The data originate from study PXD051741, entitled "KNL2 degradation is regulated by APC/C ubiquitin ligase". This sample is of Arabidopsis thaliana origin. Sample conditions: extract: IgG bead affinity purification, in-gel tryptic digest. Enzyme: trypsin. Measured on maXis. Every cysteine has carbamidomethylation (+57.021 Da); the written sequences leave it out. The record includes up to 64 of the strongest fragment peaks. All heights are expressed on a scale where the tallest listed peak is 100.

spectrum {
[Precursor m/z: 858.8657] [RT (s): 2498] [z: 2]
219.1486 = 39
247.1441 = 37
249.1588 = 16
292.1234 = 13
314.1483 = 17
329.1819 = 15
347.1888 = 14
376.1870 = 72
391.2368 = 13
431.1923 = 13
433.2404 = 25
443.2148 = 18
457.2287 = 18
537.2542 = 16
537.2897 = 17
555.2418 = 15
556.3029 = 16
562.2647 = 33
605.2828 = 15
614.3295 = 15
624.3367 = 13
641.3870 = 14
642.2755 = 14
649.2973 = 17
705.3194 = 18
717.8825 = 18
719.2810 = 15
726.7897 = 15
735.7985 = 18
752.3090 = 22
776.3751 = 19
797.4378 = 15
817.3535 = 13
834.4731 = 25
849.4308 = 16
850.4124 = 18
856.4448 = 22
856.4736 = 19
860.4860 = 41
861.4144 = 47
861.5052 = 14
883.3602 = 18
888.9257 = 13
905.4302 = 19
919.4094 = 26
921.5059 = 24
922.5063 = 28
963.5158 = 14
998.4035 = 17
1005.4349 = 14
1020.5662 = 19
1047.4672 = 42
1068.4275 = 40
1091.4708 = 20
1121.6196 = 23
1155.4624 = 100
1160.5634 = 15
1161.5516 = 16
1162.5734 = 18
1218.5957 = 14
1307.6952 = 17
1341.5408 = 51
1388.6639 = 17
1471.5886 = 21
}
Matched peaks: 347.1888 -> y3+ +EAK, 605.2828 -> y5+ +EE, 752.3090 -> y6+ +M[Oxidation], 883.3602 -> y7+ +M, 1068.4275 -> y9+ +AN, 1155.4624 -> y10+ +S, 1341.5408 -> y11+ +W, 735.7985 -> y12++ +E, 247.1441 -> b2+ +FV, 376.1870 -> b3+ +E, 562.2647 -> b4+ +W, 649.2973 -> b5+ +S, 329.1819 -> y3-H2O+, 1091.4708 -> y10-CH4SO+, 726.7897 -> y12-H2O++, 817.3535 -> b7-NH3+, 219.1486 -> a2+
What it could be: {"FVEWSANMM[Oxidation]EEEAK": 0.95}
Molecular formula: C74H109N17O26S2 | Calculated monoisotopic mass: 1715.7171 Da | Share of listed intensity explained: 37% | Bond coverage: 8 of 13 | Neutral mass: 1715.717 Da
Probably mixed in: VLDDLIQNENETANK, 2+, precursor 858.43. Ions: 433.2404 -> y4+, 443.2148 -> b4+, 797.4378 -> b7+, 919.4094 -> y8+, 1047.4672 -> y9+, 1388.6639 -> y12+